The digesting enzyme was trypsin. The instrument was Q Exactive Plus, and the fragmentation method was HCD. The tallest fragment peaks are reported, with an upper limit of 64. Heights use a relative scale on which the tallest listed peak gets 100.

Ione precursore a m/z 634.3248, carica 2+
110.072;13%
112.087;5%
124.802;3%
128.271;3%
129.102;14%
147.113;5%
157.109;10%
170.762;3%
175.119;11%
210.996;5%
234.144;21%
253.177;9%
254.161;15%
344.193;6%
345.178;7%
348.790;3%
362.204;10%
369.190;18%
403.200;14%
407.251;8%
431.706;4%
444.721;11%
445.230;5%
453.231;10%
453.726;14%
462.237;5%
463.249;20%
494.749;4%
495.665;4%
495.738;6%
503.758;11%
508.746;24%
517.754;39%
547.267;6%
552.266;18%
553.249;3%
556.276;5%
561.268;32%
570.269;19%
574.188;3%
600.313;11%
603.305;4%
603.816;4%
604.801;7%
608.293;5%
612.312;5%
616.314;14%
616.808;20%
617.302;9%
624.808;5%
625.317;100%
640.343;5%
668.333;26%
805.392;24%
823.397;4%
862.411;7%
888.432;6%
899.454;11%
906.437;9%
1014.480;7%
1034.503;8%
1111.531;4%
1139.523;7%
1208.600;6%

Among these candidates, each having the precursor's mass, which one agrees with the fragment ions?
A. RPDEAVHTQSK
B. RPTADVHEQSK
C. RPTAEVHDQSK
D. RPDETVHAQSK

A, RPDEAVHTQSK. The matched b and y ions number 19 for A, 13 for B, 12 for C and 14 for D.

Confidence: 99%
Matched peaks: y1 at 147.11, y2 at 234.14, y3 at 362.20, y4 at 463.25, y5 at 600.31, y8 at 899.45, y9 at 1014.48, y10 at 1111.53, y10 2+ at 556.28, b2 at 254.16, b3 at 369.19, b6 at 668.33, b7 at 805.39, b7 2+ at 403.20, b8 at 906.44, b8 2+ at 453.73, b9 at 1034.50, b9 2+ at 517.75, b10 2+ at 561.27, y1-H2O at 129.10, y3-H2O at 344.19, y3-NH3 at 345.18, y10-H2O 2+ at 547.27, b8-H2O at 888.43, b8-H2O 2+ at 444.72, b9-H2O 2+ at 508.75, b10-H2O 2+ at 552.27, a6 at 640.34, precursor-H2O 2+ at 625.32, Imm-H at 110.07, Imm-R-NH3 at 112.09